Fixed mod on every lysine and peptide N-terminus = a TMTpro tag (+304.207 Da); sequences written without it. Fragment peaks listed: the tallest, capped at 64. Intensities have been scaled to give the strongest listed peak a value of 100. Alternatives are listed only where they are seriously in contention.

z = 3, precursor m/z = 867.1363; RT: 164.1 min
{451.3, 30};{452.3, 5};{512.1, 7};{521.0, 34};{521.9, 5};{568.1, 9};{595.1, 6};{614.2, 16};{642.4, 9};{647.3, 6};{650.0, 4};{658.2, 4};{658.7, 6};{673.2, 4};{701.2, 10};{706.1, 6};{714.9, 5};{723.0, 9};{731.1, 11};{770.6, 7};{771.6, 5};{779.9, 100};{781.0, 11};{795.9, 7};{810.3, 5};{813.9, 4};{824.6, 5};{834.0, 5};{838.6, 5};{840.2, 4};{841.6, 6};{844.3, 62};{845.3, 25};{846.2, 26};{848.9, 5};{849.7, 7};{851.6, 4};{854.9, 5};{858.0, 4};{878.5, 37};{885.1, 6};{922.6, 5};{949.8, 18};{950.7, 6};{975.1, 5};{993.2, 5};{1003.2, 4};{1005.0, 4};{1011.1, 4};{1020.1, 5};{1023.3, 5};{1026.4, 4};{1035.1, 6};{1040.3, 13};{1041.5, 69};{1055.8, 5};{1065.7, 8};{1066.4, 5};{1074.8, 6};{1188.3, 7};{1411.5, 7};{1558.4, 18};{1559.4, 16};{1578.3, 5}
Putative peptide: IEALLPVNEQM[+15.9949]PNESYK 0.99
Mods: oxidation on M11
Formula: C103[13C]14H189N23[15N]4O36S
Monoisotopic mass: 2598.3860 Da
Error: +0.4 ppm
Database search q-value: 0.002
Stretches of unproven order: I1-L4, P6-V7, P12-E14
Explained peaks: 779.9: b11++, 1041.5: y6+, 844.3: b5+, 878.5: y12++, 521.0: y6++, 451.3: y1+, 845.3: b5+ isotope, 1558.4: b11+, 949.8: b14++, 614.2: y2+, 1040.3: b7+, 731.1: b4+, 701.2: y3+, 723.0: y9++, 642.4: b9++, 1188.3: y7+, 1411.5: b10+, 706.1: b10++, 658.7: y8++, 1074.8: b16++, 452.3: y1+ isotope

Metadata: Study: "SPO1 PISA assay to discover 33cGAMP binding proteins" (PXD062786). The sample was obtained from Bacillus phage SPO1. Recorded for this sample: material: phage-infected cell lysate; extract: soluble protein after heat treatment (PISA); multiplexed conditions: buffer control, 3′3′-cGAMP 200 µM, 3′3′-cGG 200 µM; heat gradient 48–58 °C. Proteolysis was carried out with trypsin. Acquisition details: instrument Orbitrap Eclipse, fragmentation CID. Expect fragment mass errors of up to 0.5 m/z.